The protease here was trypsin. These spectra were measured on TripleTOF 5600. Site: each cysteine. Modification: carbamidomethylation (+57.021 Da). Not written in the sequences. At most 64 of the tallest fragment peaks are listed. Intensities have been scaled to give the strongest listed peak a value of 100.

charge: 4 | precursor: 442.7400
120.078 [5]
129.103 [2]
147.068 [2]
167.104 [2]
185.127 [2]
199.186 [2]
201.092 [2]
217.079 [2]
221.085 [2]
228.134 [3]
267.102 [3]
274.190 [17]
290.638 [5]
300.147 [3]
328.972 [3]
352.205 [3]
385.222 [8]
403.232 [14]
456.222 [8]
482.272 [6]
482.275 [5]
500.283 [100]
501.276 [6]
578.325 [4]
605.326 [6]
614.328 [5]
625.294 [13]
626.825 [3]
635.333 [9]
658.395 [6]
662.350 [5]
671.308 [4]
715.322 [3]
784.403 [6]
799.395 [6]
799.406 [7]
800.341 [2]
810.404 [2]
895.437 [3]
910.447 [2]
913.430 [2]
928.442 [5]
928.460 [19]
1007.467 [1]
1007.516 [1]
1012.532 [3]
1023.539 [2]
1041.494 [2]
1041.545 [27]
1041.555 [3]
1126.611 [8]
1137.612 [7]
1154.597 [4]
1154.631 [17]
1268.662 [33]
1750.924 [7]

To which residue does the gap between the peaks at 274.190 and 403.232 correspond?
It works out to 129.042, which fits glutamate (E) (residue mass 129.043).

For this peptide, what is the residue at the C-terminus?
Arginine [R].

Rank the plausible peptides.
KETFVGHELINPEVR, confident

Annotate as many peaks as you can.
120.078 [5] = imm(F)
129.103 [2] = ?
147.068 [2] = ?
167.104 [2] = ?
185.127 [2] = ?
199.186 [2] = ?
201.092 [2] = ?
217.079 [2] = ?
221.085 [2] = ?
228.134 [3] = internal IN
267.102 [3] = ?
274.190 [17] = y2
290.638 [5] = ?
300.147 [3] = ?
328.972 [3] = ?
352.205 [3] = ?
385.222 [8] = y3-H2O
403.232 [14] = y3
456.222 [8] = b8-NH3^2
482.272 [6] = y4-H2O
482.275 [5] = ?
500.283 [100] = y4
501.276 [6] = ?
578.325 [4] = ?
605.326 [6] = b5
614.328 [5] = y5
625.294 [13] = ?
626.825 [3] = ?
635.333 [9] = ?
658.395 [6] = ?
662.350 [5] = b6
671.308 [4] = ?
715.322 [3] = ?
784.403 [6] = ?
799.395 [6] = ?
799.406 [7] = b7
800.341 [2] = ?
810.404 [2] = ?
895.437 [3] = ?
910.447 [2] = b8-H2O
913.430 [2] = ?
928.442 [5] = ?
928.460 [19] = b8
1007.467 [1] = ?
1007.516 [1] = ?
1012.532 [3] = ?
1023.539 [2] = b9-H2O
1041.494 [2] = ?
1041.545 [27] = b9
1041.555 [3] = ?
1126.611 [8] = ?
1137.612 [7] = b10-NH3
1154.597 [4] = ?
1154.631 [17] = b10
1268.662 [33] = b11
1750.924 [7] = ?

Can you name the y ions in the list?
y2, y3, y4 and y5.